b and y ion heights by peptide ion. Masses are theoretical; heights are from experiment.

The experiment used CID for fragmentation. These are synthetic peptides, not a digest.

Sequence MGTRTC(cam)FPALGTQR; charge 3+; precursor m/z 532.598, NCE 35
175.119 → 2 y1
274.136 → 1 b5++
287.669 → 6 y5++
303.178 → 2 y2
354.152 → 3 b6++
371.714 → 65 y7++
404.225 → 16 y3
427.686 → 41 b7++
445.248 → 12 y8++
446.218 → 4 b4
461.247 → 100 y4
476.212 → 25 b8++
511.731 → 54 b9++
568.273 → 80 b10++
574.331 → 51 y5
575.787 → 15 y10++
596.784 → 12 b11++
645.368 → 20 y6
647.308 → 4 b12++
653.838 → 3 y11++
704.362 → 8 y12++
707.296 → 7 b6
732.872 → 29 y13++
742.421 → 60 y7
854.365 → 44 b7
889.489 → 2 y8
1022.455 → 9 b9

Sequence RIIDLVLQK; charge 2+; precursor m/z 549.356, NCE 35
270.192 → 1 b2
275.171 → 12 y2
355.732 → 4 b6++
383.277 → 3 b3
388.255 → 26 y3
412.274 → 4 b7++
487.324 → 5 y4
498.303 → 97 b4
600.408 → 78 y5
611.388 → 25 b5
710.456 → 100 b6
715.435 → 4 y6
823.540 → 89 b7
828.519 → 2 y7
941.603 → 5 y8
951.599 → 56 b8

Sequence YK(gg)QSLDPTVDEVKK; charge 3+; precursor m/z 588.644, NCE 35
275.208 → 1 y2
359.211 → 2 y6++
374.276 → 2 y3
406.208 → 6 b2
409.735 → 1 y7++
425.209 → 4 b6++
458.261 → 100 y8++
503.319 → 4 y4
515.774 → 8 y9++
524.259 → 3 b8++
534.267 → 6 b3
572.316 → 1 y10++
573.793 → 1 b9++
615.832 → 3 y11++
618.346 → 11 y5
621.299 → 3 b4
631.307 → 1 b10++
679.862 → 6 y12++
695.828 → 2 b11++
717.414 → 12 y6
734.383 → 8 b5
745.362 → 2 b12++
800.931 → 2 y13++
809.410 → 2 b13++
818.462 → 7 y7
849.410 → 35 b6
915.515 → 14 y8
1030.542 → 4 y9
1047.510 → 1 b8

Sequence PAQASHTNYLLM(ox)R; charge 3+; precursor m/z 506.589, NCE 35
169.097 → 17 b2
175.119 → 4 y1
218.123 → 3 y3++
274.665 → 4 y4++
297.156 → 23 b3
322.154 → 6 y2
347.169 → 21 b7++
356.197 → 5 y5++
368.193 → 4 b4
404.191 → 20 b8++
413.218 → 5 y6++
435.238 → 29 y3
455.225 → 11 b5
463.742 → 19 y7++
485.723 → 100 b9++
532.271 → 11 y8++
542.265 → 8 b10++
548.323 → 19 y4
575.787 → 16 y9++
592.284 → 14 b6
598.807 → 6 b11++
611.306 → 43 y10++
672.324 → 4 b12++
675.335 → 39 y11++
693.331 → 6 b7
710.854 → 43 y12++
711.386 → 60 y5
807.374 → 2 b8
825.429 → 12 y6
926.476 → 6 y7
970.438 → 2 b9

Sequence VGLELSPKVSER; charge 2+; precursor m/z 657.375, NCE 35
270.181 → 5 b3
358.208 → 4 y6++
391.194 → 13 y3
399.224 → 10 b4
401.725 → 4 y7++
412.747 → 1 b8++
458.267 → 7 y8++
490.262 → 9 y4
512.308 → 5 b5
522.788 → 21 y9++
570.319 → 4 b11++
579.330 → 30 y10++
599.340 → 10 b6
607.841 → 42 y11++
618.357 → 4 y5
715.410 → 93 y6
802.442 → 100 y7
824.488 → 2 b8
915.526 → 54 y8
923.556 → 7 b9
1044.568 → 14 y9
1139.631 → 8 b11
1157.652 → 2 y10

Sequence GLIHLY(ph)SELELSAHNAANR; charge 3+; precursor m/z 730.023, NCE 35
341.673 → 28 y6++
360.199 → 12 y3
377.191 → 8 y7++
421.256 → 48 b4
431.236 → 28 y4
477.249 → 52 y9++
534.340 → 24 b5
541.771 → 12 y10++
545.279 → 76 y5
553.768 → 16 b9++
598.313 → 16 y11++
618.289 → 28 b10++
662.834 → 8 y12++
674.831 → 16 b11++
682.338 → 88 y6
706.350 → 20 y13++
718.347 → 72 b12++
753.375 → 40 y7
777.370 → 12 b6
822.395 → 32 b14++
827.865 → 72 y14++
840.407 → 72 y8
879.417 → 32 b15++
884.407 → 100 y15++
914.935 → 20 b16++
950.454 → 8 b17++
952.936 → 44 y16++
953.491 → 72 y9
993.444 → 28 b8
1007.475 → 8 b18++
1009.478 → 4 y17++
1082.534 → 12 y10
1106.528 → 24 b9
1235.571 → 56 b10
1348.655 → 12 b11
1506.724 → 4 b13

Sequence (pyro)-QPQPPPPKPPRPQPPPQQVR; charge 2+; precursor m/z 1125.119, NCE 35
337.151 → 19 b3
402.246 → 2 y3
434.203 → 12 b4
530.305 → 2 y4
531.256 → 3 b5
601.841 → 1 y10++
602.335 → 1 b11++
627.357 → 4 y5
628.309 → 2 b6
698.894 → 10 y12++
724.410 → 6 y6
725.362 → 3 b7
762.942 → 7 y13++
763.417 → 2 b14++
811.468 → 4 y14++
821.463 → 48 y7
853.457 → 2 b8
859.994 → 12 y15++
908.521 → 10 y16++
924.499 → 4 b17++
949.521 → 25 y8
950.509 → 4 b9
957.047 → 100 y17++
988.529 → 20 b18++
1021.076 → 9 y18++
1038.063 → 12 b19++
1046.574 → 58 y9
1047.562 → 42 b10
1069.603 → 2 y19++
1203.663 → 18 b11
1299.728 → 2 y11
1300.716 → 3 b12
1396.781 → 23 y12
1428.775 → 39 b13
1525.827 → 2 b14
1621.928 → 1 y14
1622.880 → 2 b15
1718.981 → 2 y15
1847.991 → 2 b17
1976.050 → 2 b18